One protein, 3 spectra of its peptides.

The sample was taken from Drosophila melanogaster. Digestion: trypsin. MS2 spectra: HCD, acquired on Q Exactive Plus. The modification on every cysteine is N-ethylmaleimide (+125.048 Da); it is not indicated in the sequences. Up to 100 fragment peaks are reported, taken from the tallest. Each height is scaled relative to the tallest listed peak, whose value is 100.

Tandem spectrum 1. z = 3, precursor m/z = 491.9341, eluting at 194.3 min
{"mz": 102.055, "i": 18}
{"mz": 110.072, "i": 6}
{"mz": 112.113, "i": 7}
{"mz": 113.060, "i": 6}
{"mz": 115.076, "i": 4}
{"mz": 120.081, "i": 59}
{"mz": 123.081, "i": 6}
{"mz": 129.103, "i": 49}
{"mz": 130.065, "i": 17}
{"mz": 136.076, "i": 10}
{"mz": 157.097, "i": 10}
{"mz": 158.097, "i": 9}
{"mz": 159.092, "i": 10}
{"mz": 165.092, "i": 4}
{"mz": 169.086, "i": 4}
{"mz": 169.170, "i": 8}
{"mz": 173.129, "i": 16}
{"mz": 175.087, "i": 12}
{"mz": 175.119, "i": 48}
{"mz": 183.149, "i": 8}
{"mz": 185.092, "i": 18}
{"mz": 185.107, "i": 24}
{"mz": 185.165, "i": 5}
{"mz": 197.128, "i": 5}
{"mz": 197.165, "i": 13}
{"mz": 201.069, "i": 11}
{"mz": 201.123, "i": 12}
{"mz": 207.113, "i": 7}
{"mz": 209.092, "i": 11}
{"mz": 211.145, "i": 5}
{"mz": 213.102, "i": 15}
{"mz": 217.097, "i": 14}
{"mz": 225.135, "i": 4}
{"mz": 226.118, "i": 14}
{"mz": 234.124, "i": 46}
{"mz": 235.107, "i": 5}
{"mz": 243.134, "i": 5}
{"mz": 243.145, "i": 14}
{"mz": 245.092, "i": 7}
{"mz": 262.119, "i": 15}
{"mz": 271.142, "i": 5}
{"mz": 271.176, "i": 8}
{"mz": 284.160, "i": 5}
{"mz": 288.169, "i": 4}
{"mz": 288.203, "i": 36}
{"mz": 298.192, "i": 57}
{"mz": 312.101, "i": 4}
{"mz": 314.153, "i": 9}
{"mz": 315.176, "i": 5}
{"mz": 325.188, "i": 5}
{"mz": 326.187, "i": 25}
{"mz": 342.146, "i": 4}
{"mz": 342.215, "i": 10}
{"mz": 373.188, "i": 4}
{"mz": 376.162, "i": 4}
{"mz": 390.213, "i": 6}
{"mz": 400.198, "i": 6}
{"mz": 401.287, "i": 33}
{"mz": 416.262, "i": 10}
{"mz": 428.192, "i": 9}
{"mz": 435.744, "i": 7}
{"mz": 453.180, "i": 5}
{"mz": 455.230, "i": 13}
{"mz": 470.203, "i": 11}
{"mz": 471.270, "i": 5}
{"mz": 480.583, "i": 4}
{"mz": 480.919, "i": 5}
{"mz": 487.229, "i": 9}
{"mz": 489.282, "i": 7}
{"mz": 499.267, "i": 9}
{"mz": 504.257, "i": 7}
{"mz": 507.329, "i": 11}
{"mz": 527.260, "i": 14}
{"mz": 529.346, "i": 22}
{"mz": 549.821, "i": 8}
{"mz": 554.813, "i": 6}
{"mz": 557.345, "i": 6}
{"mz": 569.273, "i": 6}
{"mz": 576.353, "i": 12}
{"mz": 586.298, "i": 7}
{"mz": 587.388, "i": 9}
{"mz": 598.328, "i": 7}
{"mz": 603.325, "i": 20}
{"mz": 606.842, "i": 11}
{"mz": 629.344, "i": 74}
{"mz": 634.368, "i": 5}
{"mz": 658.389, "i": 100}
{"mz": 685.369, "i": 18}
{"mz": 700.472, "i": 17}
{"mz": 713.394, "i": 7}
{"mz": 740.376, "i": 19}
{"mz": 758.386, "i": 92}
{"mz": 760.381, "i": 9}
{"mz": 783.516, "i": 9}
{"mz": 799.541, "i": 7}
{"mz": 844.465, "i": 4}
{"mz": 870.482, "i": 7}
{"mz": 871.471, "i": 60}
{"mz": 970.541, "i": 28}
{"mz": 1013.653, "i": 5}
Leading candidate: NFNKVIECLLR - very strong
Peaks accounted for:
mz,ion
175.12,y1
288.20,y2
401.29,y3
629.34,y4
315.18,y4++
758.39,y5
871.47,y6
970.54,y7
549.82,y8++
606.84,y9++
262.12,b2
376.16,b3
504.26,b4
603.33,b5
271.18,y2-NH3
740.38,y5-H2O
598.33,y9-NH3++
245.09,b2-NH3
487.23,b4-NH3
586.30,b5-NH3
234.12,a2
243.13,internal IE
243.15,internal NK
314.15,internal CL-CO
342.15,internal CL
342.22,internal NKV
390.21,internal FNK
455.23,internal CLL
489.28,internal FNKV
102.06,imm. E
120.08,imm. F

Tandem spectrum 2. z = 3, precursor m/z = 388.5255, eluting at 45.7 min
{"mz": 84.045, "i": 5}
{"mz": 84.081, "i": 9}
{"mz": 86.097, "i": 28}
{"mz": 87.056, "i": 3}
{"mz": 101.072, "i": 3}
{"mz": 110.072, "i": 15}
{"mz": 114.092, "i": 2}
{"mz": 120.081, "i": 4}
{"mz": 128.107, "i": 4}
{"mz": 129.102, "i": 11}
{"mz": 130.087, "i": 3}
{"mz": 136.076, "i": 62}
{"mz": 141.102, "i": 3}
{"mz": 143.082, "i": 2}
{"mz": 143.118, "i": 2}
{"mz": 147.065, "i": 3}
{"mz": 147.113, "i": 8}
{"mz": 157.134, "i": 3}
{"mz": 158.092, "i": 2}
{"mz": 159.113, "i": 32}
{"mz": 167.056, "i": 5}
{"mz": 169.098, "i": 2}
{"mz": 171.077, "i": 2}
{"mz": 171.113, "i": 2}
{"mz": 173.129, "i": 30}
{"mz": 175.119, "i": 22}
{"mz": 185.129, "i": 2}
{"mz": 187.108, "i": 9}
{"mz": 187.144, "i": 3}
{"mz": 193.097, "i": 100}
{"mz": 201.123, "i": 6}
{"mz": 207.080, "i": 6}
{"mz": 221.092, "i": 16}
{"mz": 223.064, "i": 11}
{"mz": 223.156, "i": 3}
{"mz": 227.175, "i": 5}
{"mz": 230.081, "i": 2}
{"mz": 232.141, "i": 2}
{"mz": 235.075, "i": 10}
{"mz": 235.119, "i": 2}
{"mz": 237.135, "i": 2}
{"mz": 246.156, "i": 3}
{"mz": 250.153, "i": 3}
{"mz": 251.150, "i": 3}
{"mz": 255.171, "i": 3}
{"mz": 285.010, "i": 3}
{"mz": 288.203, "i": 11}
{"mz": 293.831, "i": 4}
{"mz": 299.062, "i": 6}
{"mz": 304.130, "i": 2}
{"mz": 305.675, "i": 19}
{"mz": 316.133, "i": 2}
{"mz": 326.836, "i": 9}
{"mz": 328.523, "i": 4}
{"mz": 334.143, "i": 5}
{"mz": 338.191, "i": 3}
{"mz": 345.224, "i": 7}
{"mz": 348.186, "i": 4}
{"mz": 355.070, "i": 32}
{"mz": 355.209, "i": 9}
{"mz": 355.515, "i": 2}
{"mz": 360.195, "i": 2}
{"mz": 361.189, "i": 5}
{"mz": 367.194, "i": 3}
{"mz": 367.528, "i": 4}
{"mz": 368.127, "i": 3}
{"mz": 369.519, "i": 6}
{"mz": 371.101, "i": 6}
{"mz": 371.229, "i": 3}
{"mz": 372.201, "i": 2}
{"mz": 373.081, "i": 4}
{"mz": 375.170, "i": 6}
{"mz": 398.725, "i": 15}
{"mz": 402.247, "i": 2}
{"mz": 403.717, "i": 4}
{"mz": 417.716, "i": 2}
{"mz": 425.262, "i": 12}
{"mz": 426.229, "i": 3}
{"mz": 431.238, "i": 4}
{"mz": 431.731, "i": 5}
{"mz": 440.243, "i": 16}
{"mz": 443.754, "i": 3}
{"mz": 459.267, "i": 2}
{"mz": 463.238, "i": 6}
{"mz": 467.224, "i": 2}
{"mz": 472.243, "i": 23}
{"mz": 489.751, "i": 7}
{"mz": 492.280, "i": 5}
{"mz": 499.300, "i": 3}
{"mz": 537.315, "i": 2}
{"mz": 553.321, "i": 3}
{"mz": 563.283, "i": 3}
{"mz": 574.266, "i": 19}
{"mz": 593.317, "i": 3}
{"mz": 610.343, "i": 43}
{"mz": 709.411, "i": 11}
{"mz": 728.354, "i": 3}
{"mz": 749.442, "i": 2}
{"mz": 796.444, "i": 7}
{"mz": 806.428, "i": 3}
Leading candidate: GYM[Oxidation]SVGQHIR - very strong
Peaks accounted for:
mz,ion
175.12,y1
288.20,y2
425.26,y3
553.32,y4
610.34,y5
305.68,y5++
709.41,y6
355.21,y6++
796.44,y7
398.73,y7++
472.24,y8++
369.52,y9+++
221.09,b2
368.13,b3
158.09,y1-NH3
593.32,y5-NH3
440.24,y8-CH4SO++
463.24,y8-H2O++
304.13,b3-CH4SO
193.10,a2
367.19,prec-CH4SO+++
159.11,internal SV-CO
169.10,internal SV-H2O
187.11,internal SV
207.08,internal M[Oxidation]S-CO
223.16,internal HI-CO
235.08,internal M[Oxidation]S
251.15,internal HI
316.13,internal M[Oxidation]SV-H2O
334.14,internal M[Oxidation]SV
84.05,imm. Q-NH3
86.10,imm. L/I
101.07,imm. Q
110.07,imm. H
136.08,imm. Y
367.53,prec-CH4SO+++ isotope

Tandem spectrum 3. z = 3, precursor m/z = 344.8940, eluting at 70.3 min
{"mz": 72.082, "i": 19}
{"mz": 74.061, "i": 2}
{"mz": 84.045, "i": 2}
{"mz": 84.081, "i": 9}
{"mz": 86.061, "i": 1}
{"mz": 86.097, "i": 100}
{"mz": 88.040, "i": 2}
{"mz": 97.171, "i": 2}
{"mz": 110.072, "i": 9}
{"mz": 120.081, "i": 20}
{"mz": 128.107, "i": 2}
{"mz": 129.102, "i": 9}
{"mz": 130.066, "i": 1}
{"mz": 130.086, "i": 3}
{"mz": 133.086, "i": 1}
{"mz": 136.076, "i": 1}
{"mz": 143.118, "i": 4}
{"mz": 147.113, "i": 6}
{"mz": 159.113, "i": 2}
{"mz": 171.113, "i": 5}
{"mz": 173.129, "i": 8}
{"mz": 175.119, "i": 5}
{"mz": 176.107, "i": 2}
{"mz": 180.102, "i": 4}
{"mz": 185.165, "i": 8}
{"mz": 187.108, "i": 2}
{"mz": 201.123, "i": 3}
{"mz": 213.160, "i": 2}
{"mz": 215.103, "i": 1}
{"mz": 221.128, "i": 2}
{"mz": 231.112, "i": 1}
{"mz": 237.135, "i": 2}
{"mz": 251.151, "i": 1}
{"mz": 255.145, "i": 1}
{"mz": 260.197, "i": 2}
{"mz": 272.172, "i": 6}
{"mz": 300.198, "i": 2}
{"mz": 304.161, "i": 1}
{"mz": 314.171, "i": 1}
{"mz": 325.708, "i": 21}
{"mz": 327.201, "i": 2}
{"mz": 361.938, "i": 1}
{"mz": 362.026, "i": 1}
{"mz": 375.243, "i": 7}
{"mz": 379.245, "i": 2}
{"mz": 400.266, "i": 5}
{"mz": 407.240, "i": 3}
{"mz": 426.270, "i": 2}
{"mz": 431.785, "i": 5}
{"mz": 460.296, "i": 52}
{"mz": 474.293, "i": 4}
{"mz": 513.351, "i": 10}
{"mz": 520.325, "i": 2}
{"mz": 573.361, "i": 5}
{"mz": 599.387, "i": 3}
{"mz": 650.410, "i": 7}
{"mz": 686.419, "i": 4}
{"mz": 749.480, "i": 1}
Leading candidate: IGLVHLKPR - very strong
Peaks accounted for:
mz,ion
175.12,y1
272.17,y2
400.27,y3
513.35,y4
650.41,y5
325.71,y5++
749.48,y6
375.24,y6++
431.79,y7++
460.30,y8++
171.11,b2
520.33,b5
255.15,y2-NH3
143.12,a2
185.17,internal LV-CO
213.16,internal LV
237.14,internal VH
251.15,internal HL
379.25,internal HLK
407.24,internal GLVH
72.08,imm. V
84.08,imm. K-NH3
86.10,imm. L/I
110.07,imm. H

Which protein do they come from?
Tubulin-specific chaperone D (Tbcd, Q9VQ78).

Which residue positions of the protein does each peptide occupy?
IGLVHLKPR (298-306), GYMSVGQHIR (449-458), NFNKVIECLLR (840-850).

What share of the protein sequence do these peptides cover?
Together they cover 30 out of 1189 residues (3%).